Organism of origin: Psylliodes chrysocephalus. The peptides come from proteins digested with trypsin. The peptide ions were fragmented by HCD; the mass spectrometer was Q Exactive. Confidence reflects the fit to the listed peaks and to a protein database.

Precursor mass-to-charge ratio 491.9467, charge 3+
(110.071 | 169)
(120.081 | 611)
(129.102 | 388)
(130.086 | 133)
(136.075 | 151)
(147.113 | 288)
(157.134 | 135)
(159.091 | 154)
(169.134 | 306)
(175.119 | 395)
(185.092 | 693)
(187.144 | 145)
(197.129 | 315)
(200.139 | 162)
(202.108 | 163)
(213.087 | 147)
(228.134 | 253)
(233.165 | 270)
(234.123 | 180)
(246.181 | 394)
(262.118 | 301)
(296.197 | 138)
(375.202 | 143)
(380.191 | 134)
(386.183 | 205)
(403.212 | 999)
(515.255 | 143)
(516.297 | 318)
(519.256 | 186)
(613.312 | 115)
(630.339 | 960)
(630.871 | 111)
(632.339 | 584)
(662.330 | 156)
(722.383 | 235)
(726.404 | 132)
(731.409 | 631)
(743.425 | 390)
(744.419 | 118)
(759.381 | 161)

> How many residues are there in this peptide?
A total of 12 residues.

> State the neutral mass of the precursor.
Neutral mass = 3 × (m/z − 1.00728) = 1472.818 Da.

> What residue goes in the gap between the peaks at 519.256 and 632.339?
The gap amounts to 113.083; the matching residue is leucine or isoleucine (L/I) at residue mass 113.084.

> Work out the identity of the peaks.
120.081 is b2-H2O^2; 175.119 is y1; 200.139 is internal IN-CO; 202.108 is y3^2; 228.134 is internal IN; 386.183 is y3-NH3; 403.212 is y3; 516.297 is y4; 519.256 is b4; 613.312 is y5-NH3; 630.339 is y5; 632.339 is b5; 731.409 is b6; 743.425 is y6

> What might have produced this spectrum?
KQFDLVINLPMR
Match probability: 99%

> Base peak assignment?
m/z: 403.212 | Ion: y3 | Description: the last 3 residues (PMR), charge 1+

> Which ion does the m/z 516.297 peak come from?
m/z 516.297: y4, the last 4 residues (LPMR), charge 1+.

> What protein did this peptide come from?
Multifunctional protein CAD (PSYICH_LOCUS15365, A0A9P0GNE8), residues 1392 to 1403.